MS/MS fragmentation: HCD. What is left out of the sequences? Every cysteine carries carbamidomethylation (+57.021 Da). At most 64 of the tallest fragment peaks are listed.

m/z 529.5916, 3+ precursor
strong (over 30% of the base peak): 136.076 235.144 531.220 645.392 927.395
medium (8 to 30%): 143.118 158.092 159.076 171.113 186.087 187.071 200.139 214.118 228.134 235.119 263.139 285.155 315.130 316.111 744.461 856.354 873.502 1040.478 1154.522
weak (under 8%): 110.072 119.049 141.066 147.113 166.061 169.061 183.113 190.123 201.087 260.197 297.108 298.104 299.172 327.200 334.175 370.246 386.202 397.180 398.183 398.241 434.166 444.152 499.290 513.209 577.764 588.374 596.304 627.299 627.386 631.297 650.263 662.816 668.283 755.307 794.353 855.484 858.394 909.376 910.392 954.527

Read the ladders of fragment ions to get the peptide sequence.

Given a precursor m/z of 529.5916 and a charge of 3+, the neutral mass equals 1585.753 Da.

Starting from water plus a proton (19.018), the y series reads from the C-terminus:
y2 297.108: +278.090 = tentatively D + Y, or F + M, or M + M(+15.99), order unknown
y3 434.166: +137.058 = H
y4 531.220: +97.054 = P
y5 668.283: +137.063 = H
y6 755.307: +87.024 = S
y7 856.354: +101.047 = T
y8 927.395: +71.041 = A
y9 1040.478: +113.083 = L/I
y10 1154.522: +114.044 = N
Gap between the last y ion and the whole peptide (MH+): 432.24 = a gap of unknown composition

b ions: N-terminus first, starting mass one proton (1.007):
b2 263.139: +262.132 = tentatively V + Y, order unknown
b3 334.175: +71.036 = A

Joining the ladders at b 334.175 and y 1154.522: 99.07 = V

Combined: (262.132 Da)AVNLATSHPH(278.090 Da). These steps give only the mass of each gap. Each L may be isoleucine.

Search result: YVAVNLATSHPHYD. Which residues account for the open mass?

262.132: YV, 262.132 by calculation
278.090: YD, 278.090 by calculation
Peptide mass: 1585.753 Da (calculated).

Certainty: 0.99
Assignments:
110.07,imm(H)
136.08,imm(Y)
143.12,internal VA-CO
171.11,internal VA
200.14,internal NL-CO
214.12,internal VN
228.13,internal NL
235.12,internal HP
235.14,a2
263.14,b2
285.16,internal AVN
297.11,y2
299.17,internal NLA
327.20,internal VNL
334.18,b3
397.18,internal ATSH
398.18,internal PHY
398.24,internal AVNL
434.17,y3
513.21,y4-H2O
531.22,y4
577.76,y10²⁺
627.30,y11²⁺
650.26,y5-H2O
662.82,y12²⁺
668.28,y5
755.31,y6
856.35,y7
909.38,y8-H2O
927.40,y8
1040.48,y9
1154.52,y10